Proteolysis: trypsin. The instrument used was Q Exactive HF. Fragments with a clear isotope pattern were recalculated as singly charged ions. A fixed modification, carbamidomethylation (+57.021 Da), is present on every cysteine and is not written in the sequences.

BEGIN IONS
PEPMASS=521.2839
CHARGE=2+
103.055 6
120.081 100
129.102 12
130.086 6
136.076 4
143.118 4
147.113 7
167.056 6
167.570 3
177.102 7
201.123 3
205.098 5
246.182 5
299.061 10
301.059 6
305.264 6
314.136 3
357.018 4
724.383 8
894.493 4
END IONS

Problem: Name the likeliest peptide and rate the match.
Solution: FGIETTFVK - 0.99

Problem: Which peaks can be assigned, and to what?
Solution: {"imm F": 120.081, "y1-H2O": 129.102, "y6": 724.383, "a2": 177.102, "y1": 147.113, "y1-NH3": 130.086, "y2": 246.182, "b2": 205.098, "y8": 894.493}

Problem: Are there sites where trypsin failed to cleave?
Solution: Zero missed sites.